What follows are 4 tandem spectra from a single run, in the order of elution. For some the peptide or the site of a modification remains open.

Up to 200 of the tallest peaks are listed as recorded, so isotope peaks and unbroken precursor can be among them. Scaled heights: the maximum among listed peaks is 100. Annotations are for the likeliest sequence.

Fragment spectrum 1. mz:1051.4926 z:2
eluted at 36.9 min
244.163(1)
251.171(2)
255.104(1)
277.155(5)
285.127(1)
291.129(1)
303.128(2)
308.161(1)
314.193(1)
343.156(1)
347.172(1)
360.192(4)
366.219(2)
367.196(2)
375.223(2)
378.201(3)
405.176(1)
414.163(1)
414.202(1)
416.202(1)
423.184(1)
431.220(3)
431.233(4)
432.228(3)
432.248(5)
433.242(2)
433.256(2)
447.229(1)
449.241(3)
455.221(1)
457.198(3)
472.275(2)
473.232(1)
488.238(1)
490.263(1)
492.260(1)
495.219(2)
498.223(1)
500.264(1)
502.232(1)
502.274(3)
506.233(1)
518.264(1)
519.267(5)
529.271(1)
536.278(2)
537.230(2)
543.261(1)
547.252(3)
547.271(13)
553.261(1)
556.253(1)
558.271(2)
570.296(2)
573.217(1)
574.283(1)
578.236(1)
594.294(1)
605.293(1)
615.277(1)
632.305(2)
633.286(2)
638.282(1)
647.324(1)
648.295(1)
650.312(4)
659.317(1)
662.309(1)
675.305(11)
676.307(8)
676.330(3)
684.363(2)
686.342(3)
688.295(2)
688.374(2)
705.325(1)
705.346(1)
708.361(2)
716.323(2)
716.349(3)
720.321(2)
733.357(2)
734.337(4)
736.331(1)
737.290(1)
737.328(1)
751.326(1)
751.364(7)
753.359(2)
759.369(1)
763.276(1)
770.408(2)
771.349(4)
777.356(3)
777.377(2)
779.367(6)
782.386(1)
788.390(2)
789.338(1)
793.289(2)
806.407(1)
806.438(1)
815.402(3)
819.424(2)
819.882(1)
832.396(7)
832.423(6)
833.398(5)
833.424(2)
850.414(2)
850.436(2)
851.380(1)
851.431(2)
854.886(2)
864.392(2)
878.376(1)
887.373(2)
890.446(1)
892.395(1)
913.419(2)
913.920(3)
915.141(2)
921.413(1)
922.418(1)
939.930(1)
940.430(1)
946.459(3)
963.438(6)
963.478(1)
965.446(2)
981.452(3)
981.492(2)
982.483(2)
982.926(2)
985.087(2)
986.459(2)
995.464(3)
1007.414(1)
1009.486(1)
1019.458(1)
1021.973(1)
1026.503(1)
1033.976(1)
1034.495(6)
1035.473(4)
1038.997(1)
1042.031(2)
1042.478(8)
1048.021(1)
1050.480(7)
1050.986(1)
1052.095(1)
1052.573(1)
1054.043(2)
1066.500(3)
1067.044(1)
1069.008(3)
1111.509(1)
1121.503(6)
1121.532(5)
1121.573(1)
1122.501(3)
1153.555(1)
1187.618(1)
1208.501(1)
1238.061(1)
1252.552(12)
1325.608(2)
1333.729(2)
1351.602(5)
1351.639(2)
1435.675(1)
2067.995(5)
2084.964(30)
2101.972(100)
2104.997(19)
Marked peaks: no assignments
Peptide: unassigned
Several fragments fit a peptide of similar m/z: IYTASNTVMASWTENGEVK (2+), giving b2 = 277.155, y3 = 375.223, b3 = 378.201, y4 = 432.248, b4 = 449.241, b6 = 650.312, b7 = 751.364, b8 = 850.436

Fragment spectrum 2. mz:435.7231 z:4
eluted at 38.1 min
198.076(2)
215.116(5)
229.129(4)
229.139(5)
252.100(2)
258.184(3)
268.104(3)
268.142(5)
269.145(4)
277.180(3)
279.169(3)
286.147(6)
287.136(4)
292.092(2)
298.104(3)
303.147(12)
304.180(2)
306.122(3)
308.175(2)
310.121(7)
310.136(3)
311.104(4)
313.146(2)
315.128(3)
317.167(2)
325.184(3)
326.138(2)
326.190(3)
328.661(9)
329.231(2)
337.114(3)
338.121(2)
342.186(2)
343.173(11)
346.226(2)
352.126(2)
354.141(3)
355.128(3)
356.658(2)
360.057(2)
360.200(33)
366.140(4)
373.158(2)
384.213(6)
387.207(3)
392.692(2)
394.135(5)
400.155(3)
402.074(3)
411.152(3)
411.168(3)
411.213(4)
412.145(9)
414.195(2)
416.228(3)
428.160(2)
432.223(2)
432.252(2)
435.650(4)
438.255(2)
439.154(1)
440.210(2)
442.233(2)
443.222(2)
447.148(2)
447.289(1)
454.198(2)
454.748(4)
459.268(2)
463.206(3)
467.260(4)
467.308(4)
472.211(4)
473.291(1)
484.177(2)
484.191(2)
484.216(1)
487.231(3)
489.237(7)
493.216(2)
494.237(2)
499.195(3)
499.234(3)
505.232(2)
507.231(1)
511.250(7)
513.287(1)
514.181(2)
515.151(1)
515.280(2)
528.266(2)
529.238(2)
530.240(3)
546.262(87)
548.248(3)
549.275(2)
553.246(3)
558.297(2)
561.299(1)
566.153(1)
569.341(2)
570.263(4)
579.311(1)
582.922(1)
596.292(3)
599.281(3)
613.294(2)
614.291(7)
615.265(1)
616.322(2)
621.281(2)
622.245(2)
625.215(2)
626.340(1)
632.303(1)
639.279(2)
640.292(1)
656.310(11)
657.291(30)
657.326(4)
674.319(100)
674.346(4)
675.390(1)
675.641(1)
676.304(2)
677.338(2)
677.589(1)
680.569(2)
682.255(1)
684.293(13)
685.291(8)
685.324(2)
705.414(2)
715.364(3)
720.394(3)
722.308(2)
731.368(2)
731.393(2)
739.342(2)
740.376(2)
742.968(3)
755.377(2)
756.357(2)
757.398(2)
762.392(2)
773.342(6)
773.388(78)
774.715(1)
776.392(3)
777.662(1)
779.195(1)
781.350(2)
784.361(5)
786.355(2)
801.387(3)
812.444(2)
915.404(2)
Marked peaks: no assignments
Peptide: unidentified

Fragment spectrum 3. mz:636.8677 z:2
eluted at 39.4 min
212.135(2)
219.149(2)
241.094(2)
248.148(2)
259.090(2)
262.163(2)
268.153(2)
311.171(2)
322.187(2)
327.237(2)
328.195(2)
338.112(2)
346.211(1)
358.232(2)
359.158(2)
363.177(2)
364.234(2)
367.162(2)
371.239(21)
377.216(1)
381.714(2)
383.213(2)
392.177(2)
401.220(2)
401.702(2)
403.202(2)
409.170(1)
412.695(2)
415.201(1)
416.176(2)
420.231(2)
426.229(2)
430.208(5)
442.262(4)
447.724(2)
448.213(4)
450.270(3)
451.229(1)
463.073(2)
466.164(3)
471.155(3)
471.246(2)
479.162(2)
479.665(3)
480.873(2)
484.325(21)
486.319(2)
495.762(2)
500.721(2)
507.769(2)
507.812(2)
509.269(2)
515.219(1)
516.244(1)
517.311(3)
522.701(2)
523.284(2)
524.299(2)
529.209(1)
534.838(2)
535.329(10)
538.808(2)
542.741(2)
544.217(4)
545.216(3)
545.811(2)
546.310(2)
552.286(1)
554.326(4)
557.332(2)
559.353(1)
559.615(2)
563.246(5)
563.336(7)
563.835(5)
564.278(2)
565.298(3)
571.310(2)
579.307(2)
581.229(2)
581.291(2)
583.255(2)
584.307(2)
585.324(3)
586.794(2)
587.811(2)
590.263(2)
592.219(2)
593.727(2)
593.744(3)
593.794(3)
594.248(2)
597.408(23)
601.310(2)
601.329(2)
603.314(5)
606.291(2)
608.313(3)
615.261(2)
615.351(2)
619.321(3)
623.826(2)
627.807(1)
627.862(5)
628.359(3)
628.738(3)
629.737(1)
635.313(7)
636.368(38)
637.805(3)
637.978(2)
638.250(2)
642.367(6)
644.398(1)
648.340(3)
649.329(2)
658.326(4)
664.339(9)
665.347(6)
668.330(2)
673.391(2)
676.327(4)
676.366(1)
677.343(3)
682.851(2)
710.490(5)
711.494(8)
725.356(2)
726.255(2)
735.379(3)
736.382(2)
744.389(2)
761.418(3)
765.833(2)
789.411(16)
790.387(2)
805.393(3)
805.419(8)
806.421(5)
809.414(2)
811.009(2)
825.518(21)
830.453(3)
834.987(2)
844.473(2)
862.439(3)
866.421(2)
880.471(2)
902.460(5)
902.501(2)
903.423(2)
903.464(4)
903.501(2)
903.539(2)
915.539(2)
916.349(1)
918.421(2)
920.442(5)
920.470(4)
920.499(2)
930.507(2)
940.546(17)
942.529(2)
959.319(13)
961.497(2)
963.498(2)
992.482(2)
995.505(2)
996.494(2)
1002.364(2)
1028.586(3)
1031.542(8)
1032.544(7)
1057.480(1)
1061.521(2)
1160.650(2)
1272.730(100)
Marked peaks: no assignments
Peptide: none found

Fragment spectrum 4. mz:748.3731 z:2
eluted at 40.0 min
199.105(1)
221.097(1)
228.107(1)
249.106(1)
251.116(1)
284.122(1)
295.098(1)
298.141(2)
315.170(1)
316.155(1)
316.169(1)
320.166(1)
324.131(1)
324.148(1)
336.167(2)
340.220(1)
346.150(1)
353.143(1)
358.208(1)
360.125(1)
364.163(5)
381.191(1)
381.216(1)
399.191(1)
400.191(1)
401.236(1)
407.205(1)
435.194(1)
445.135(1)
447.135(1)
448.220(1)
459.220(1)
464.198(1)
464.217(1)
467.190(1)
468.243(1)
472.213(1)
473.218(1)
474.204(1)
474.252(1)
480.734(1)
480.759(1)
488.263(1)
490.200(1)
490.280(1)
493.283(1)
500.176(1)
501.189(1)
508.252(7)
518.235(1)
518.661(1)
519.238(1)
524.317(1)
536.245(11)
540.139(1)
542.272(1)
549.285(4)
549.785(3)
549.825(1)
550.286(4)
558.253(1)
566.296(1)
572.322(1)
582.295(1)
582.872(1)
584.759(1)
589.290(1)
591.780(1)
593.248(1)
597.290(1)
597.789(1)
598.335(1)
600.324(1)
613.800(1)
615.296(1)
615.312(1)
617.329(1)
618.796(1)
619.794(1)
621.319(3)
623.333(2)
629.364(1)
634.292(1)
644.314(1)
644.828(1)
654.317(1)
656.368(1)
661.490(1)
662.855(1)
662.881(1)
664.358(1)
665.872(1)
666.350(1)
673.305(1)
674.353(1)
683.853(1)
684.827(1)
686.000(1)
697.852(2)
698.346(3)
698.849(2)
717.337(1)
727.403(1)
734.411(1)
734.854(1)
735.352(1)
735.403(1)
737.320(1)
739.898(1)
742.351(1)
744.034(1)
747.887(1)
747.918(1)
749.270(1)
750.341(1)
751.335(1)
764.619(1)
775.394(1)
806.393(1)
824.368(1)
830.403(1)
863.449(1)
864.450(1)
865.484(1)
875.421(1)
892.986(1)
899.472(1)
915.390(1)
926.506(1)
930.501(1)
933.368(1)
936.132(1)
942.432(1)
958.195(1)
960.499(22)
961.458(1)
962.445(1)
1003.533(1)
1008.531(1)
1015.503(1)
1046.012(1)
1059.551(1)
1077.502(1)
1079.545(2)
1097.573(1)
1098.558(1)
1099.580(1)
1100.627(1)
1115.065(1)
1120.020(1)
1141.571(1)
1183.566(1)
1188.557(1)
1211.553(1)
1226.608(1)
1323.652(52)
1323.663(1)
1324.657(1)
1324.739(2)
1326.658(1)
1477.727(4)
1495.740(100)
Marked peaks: y4 = 508.252, y5 +L = 621.319, y6 +L = 734.411, y12 = 1323.652, y13^2+ +A = 697.852, b6 = 634.292, b7^2+ +G = 346.150, b9 +AL = 875.421, b4-NH3 = 399.191, prec = 1495.740, y12 iso1 = 1324.657
Peptide: TADKMSGALLDM[Oxidation]KV - less likely

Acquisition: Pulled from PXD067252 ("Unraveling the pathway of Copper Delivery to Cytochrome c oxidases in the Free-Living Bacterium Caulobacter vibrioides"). Taxonomy: Caulobacter vibrioides NA1000. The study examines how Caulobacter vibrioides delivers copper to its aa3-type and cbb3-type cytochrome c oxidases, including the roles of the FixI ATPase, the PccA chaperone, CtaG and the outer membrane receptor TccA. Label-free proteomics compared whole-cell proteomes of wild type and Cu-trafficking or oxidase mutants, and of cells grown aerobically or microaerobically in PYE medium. Experimental condition: strain: NA1000; material: whole cells. The proteins were cleaved with trypsin. Instrument for these spectra: timsTOF Pro.